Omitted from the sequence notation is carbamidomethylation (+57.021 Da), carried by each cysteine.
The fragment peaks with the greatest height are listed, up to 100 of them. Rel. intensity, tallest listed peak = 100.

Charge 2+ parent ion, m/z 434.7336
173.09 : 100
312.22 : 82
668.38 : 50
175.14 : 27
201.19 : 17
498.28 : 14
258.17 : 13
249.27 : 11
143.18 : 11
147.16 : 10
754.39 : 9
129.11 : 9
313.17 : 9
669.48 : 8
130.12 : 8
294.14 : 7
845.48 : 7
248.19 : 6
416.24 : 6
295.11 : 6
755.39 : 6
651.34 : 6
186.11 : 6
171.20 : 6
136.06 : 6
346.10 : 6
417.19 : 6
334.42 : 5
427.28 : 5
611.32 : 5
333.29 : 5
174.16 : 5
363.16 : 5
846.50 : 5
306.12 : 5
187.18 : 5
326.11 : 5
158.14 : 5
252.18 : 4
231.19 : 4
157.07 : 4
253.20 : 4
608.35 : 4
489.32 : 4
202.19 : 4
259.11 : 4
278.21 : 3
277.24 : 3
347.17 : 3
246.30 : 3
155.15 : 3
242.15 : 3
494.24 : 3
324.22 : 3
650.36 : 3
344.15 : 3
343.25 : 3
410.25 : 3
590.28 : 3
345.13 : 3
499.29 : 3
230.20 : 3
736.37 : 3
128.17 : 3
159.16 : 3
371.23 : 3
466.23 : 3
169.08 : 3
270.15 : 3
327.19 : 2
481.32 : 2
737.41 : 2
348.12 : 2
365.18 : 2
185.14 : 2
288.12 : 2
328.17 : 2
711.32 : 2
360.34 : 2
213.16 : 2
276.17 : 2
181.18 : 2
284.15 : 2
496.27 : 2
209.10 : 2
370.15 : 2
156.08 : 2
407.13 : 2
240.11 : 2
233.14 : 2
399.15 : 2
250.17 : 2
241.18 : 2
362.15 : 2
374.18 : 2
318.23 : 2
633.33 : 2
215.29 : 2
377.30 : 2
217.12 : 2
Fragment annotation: {"175.14": "y(1)", "312.22": "y(2)", "427.28": "y(3)", "498.28": "y(4)", "611.32": "y(5)", "668.38": "y(6)", "201.19": "b(2)", "258.17": "b(3)", "371.23": "b(4)", "158.14": "y(1)-NH3", "410.25": "y(3)-NH3", "650.36": "y(6)-H2O", "651.34": "y(6)-NH3", "240.11": "b(3)-H2O", "173.09": "a(2)", "230.20": "a(3)", "499.29": "y(4) M+1", "669.48": "y(6) M+1"}
Likeliest peptide: SLGLADHR
Estimated confidence: 99%
Modifications: none
Backbone bonds with an ion: 6 of 7
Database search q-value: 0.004
Protein: Nck-associated protein 1 (NCKAP1, Q9Y2A7)
Residues: 503-510
Taxon: Homo sapiens

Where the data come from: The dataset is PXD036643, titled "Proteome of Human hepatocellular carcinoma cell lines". The sample was taken from Homo sapiens. Experimental condition: run type: fraction series; strain: HCCLM3; material: cultured cells; health: hepatocellular carcinoma; medium: DMEM with 10% fetal bovine serum; extract: whole-cell lysate tryptic peptides, high-pH reversed-phase fractionated; fraction: 2. Enzymatic digestion was performed using trypsin. The mass spectrometer used was Q Exactive HF, with HCD as the fragmentation method. Fragment tolerance: 0.5 m/z.